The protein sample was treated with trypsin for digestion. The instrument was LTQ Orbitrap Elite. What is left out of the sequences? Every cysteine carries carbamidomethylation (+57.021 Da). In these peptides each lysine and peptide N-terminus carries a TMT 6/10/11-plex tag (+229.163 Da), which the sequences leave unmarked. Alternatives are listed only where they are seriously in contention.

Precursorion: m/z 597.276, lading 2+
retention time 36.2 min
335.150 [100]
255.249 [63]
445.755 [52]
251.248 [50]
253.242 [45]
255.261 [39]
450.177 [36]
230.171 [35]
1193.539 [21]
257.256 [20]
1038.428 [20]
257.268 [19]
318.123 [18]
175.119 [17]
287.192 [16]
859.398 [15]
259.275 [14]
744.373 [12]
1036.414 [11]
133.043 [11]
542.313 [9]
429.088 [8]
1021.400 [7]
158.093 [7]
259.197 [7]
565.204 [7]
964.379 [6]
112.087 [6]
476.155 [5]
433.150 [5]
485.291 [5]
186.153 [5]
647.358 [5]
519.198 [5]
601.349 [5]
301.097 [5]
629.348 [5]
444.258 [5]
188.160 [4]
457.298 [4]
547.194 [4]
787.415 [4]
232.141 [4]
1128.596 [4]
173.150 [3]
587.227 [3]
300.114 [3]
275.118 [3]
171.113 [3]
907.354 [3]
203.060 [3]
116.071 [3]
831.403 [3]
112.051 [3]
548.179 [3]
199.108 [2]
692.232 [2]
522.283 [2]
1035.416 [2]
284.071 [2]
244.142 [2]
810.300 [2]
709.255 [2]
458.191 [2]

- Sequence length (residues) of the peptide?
  It contains 9 residues.

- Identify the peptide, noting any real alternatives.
  GPTGSN[Deamidated]DCR
Confidence: 99%

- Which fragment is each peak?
  y2 335.15; y3 450.18; tag ion 230.17; p 1193.54; y2-NH3 318.12; y1 175.12; b1 287.19; b7 859.40; b6 744.37; imm(C(cam)) 133.04; b4 542.31; y1-NH3 158.09; a1 259.20; y4 565.20; imm(R-NH3) 112.09; y3-NH3 433.15; b3 485.29; a5 601.35; b5 629.35; a3 457.30; y4-H2O 547.19; y8 907.35; a7 831.40; y4-NH3 548.18; y6-NH3 692.23; y7 810.30; y6 709.26; internal PTGSN[Deamidated] 458.19

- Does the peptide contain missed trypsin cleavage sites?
  None were missed.

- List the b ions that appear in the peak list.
  b1, b3, b4, b5, b6 and b7.